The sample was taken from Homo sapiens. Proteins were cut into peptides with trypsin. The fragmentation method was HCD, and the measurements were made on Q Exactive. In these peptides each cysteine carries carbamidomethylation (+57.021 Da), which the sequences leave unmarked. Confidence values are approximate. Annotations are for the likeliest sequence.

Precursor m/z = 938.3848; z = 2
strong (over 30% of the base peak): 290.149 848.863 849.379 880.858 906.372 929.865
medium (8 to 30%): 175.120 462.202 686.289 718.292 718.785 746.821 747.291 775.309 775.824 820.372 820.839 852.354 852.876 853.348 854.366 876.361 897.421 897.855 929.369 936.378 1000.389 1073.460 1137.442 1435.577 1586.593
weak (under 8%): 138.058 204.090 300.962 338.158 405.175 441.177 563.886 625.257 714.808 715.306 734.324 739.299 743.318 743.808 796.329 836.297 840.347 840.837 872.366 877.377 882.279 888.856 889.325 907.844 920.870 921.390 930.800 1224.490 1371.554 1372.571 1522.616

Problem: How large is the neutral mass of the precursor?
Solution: 1874.755 Da, i.e. (m/z − 1.00728) × 2.

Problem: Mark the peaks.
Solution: 175.12 [y1 +R], 290.15 [y2 +D], 405.18 [y3 +D], 462.20 [y4 +G], 625.26 [y5 +Y], 796.33 [y7 +GN], 853.35 [y8 +G], 1000.39 [y9 +M(+15.99)], 1224.49 [y11 +SH], 1435.58 [y14 +PGG], 718.29 [y14++], 775.31 [y16++ +GG], 852.35 [y18++ +PG], 880.86 [y19++ +G], 441.18 [b6], 739.30 [b10], 876.36 [b11 +H], 1137.44 [b14 +M(+15.99)GG], 1586.59 [b18], 686.29 [y14-CH4SO++], 743.32 [y16-CH4SO++], 848.86 [y19-CH4SO++], 906.37 [precursor-CH4SO++], 929.37 [precursor-H2O++], 929.87 [precursor-NH3++]

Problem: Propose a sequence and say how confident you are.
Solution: DGPGGGPGGSHM(+15.99)GGNYGDDR
Probability correct: 99%

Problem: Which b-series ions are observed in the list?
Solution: b6, b10, b11, b14 and b18.

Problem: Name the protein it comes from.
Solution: RNA-binding protein FUS (FUS, P35637), residues 453 to 472.

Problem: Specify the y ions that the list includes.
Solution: y1, y2, y3, y4, y5, y7, y8, y9, y11, y14, y16, y18 and y19.